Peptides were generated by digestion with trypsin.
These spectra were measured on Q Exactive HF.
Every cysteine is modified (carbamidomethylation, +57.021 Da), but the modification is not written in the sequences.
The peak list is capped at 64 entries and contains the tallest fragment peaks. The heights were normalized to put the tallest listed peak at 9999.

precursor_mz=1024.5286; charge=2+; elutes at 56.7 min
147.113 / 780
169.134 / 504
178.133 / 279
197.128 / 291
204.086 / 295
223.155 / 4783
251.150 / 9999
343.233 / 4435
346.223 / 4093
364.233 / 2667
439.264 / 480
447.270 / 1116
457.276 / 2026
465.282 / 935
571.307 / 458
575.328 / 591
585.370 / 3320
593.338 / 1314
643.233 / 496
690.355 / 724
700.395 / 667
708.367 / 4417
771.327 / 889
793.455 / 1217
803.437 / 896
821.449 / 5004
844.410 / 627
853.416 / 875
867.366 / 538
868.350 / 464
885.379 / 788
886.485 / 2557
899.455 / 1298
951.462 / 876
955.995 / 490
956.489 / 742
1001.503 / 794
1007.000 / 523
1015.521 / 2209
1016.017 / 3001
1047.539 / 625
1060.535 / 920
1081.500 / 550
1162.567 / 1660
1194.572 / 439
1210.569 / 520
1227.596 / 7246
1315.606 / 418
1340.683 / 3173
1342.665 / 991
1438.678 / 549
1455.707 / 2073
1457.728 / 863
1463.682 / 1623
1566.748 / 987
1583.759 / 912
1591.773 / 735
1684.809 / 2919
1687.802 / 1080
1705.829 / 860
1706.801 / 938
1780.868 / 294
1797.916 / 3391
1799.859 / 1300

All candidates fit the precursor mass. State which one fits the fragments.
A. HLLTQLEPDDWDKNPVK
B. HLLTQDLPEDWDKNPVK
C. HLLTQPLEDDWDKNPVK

B

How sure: very strong
Peaks accounted for: 251.150 [b2], 1227.596 [y10], 821.449 [b7], 223.155 [a2], 343.233 [y3], 708.367 [b6], 346.223 [b3-H2O], 1797.916 [y15], 585.370 [y5], 1340.683 [y11], 1016.017 [p-NH3 2+], 1684.809 [y14], 364.233 [b3], 886.485 [y7], 1015.521 [p-H2O 2+], 1455.707 [y12], 457.276 [y4], 1162.567 [b10], 1463.682 [b12], 593.338 [b5], 899.455 [y15 2+], 793.455 [a7], 447.270 [b4-H2O], 1687.802 [b14-H2O], 1566.748 [y13-NH3], 465.282 [b4], 1583.759 [y13], 803.437 [b7-H2O], 771.327 [PEDWDK internal], 951.462 [b16 2+], 853.416 [b14 2+], 1705.829 [b14], 1001.503 [y8], 147.113 [y1], 956.489 [y16 2+ isotope], 1591.773 [b13], 690.355 [b6-H2O], 700.395 [y6], 844.410 [b14-H2O 2+], 1047.539 [b9], 575.328 [b5-H2O], 1438.678 [y12-NH3], 1210.569 [y10-NH3], 169.134 [PV-CO internal], 643.233 [PEDWD internal], 955.995 [y16 2+], 439.264 [y4-H2O], 1780.868 [y15-NH3], 197.128 [PV internal]